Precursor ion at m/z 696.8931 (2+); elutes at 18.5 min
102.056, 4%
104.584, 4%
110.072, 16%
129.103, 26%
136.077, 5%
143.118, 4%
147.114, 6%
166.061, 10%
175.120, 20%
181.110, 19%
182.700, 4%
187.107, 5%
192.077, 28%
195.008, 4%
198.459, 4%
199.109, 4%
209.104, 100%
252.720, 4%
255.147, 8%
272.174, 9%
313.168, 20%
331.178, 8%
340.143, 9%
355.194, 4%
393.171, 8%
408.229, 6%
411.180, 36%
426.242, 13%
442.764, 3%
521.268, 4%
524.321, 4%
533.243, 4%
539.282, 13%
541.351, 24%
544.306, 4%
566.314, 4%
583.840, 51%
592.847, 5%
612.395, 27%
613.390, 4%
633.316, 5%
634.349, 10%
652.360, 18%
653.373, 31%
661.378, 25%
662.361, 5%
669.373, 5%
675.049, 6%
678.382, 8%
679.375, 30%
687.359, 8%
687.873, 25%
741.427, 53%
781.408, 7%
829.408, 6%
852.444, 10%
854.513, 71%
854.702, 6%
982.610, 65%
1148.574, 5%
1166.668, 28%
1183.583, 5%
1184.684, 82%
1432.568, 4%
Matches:
#1 AHW[Oxidation]KIEAPGLVR - 90%
PTMs: oxidation on W3
Molecular formula: C64H101N19O16
Theoretical neutral mass: 1391.7674 Da
Share of listed intensity explained: 68%
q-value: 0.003
Precursor neutral mass: 1391.772 Da
Order not shown by the fragments: P8-V11
Peak labels:
175.120,y1
541.351,y5
612.395,y6
741.427,y7
854.513,y8
982.610,y9
1184.684,y10
592.847,y10²⁺
661.378,y11²⁺
209.104,b2
411.180,b3
539.282,b4
652.360,b5
781.408,b6
852.444,b7
524.321,y5-NH3
1166.668,y10-H2O
583.840,y10-H2O²⁺
393.171,b3-H2O
521.268,b4-H2O
634.349,b5-H2O
181.110,a2
331.178,W[Oxidation]K internal
340.143,HW[Oxidation] internal
102.056,imm. E
110.072,imm. H

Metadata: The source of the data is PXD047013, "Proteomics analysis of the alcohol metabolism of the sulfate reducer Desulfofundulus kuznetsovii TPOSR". Taxon: Desulfofundulus sp. TPOSR. The sample: strain: TPOSR (DSM 110707); genome: GCF_011393055.1; material: cells; treatment: lactate (20 mM) as electron donor; time: mid-exponential phase. Protease for the digest: trypsin. Spectra from Orbitrap Exploris 480, fragmentation method HCD.